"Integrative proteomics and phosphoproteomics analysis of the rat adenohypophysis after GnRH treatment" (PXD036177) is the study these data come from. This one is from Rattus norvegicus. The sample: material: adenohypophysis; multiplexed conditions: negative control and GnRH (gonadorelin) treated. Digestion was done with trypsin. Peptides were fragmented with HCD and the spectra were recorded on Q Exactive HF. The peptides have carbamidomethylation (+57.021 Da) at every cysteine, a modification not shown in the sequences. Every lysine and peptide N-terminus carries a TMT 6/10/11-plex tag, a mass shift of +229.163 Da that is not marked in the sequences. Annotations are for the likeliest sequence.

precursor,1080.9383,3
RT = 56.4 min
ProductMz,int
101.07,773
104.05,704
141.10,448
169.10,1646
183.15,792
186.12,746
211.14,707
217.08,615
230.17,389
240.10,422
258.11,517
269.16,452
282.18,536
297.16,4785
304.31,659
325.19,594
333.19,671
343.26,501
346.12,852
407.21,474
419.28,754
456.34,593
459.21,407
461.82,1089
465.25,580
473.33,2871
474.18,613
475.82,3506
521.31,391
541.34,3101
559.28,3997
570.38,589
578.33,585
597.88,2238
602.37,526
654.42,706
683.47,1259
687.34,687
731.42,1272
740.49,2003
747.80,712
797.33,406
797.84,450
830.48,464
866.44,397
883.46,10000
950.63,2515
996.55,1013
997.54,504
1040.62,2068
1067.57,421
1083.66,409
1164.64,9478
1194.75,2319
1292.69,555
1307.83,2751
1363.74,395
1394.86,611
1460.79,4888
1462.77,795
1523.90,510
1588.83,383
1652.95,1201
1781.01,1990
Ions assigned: [(333.19, "y3 +GTR"), (559.28, "y5 +PE"), (687.34, "y6 +Q"), (883.46, "y8 +PV"), (996.55, "y9 +L"), (1067.57, "y10 +A"), (1164.64, "y11 +P"), (1292.69, "y12 +Q"), (1363.74, "y13 +A"), (1460.79, "y14 +P"), (1588.83, "y15 +Q"), (343.26, "b1 +I"), (456.34, "b2 +I"), (570.38, "b3 +N"), (683.47, "b4 +L"), (740.49, "b5 +G"), (950.63, "b7 +PI"), (1194.75, "b9 +ML"), (1307.83, "b10 +I"), (1394.86, "b11 +S"), (1523.90, "b12 +E"), (1652.95, "b13 +E"), (1781.01, "b14 +Q"), (866.44, "y8-NH3"), (141.10, "int PA-CO"), (169.10, "int PA"), (183.15, "int PI-CO"), (211.14, "int PI"), (217.08, "int SE"), (240.10, "int EQ-H2O"), (258.11, "int EQ"), (282.18, "int PAL"), (297.16, "int QPA"), (325.19, "int PVQ"), (346.12, "int SEE"), (459.21, "int ISEE"), (465.25, "int PAQPA"), (474.18, "int SEEQ"), (578.33, "int PAQPAL"), (101.07, "imm(Q)"), (104.05, "imm(M)"), (230.17, "intact tag")]
Peptide candidates:
* IINLGPIMLISEEQPAQPALPVQPEGTR | confident, 99%
Molecular formula: C142[13C]4H243N36[15N]O43S | Intensity explained: 73% | Bond coverage: 21 of 27 | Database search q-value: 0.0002 | Order taken from the database: P6-I7, M8-L9, P21-V22, P24-E25, G26-R28